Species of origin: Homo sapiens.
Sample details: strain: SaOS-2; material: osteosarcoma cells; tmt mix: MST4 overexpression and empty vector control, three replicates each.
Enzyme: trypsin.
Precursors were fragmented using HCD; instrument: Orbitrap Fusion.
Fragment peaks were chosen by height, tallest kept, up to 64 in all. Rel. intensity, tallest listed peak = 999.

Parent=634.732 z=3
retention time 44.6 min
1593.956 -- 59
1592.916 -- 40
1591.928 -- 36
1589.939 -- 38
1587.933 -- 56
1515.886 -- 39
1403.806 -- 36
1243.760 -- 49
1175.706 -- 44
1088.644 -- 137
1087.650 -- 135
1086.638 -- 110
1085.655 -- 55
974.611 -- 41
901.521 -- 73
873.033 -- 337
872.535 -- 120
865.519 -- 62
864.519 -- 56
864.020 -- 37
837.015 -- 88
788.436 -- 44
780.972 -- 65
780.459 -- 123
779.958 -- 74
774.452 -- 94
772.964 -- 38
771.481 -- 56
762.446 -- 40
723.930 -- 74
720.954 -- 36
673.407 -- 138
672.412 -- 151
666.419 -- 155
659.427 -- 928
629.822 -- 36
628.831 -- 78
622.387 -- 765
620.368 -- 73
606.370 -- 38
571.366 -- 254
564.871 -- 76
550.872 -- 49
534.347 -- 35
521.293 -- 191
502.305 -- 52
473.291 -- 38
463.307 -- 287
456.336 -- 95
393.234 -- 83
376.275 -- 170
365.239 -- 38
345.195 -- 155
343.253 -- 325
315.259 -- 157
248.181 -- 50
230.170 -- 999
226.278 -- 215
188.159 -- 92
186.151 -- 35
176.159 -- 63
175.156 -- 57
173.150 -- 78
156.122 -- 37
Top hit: (tmt)-LIDTVK(tmt)DPVSK(tmt)
Match confidence: 99%
Modified residues: a TMT 6/10/11-plex tag on the N-terminus, a TMT 6/10/11-plex tag on K6 and a TMT 6/10/11-plex tag on K11
Formula: C78[13C]12H155N16[15N]3O24
Backbone bonds with an ion: 9 of 10
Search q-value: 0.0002
Observed mass: 1901.174 Da
Order not shown by the fragments: P8-V9
Identified fragments: cleaved tag 230.170 | a1 315.259 | b1 343.253 | y1 376.275 | b2 456.336 | y2 463.307 | internal-K(tmt)D 473.291 | b6(2+) 564.871 | b3 571.366 | b7(2+) 622.387 | y4 659.427 | y8(2+) 666.419 | b4 672.412 | internal-DTVK(tmt) 673.407 | y9(2+) 723.930 | b5 771.481 | y5 774.452 | b7 1243.760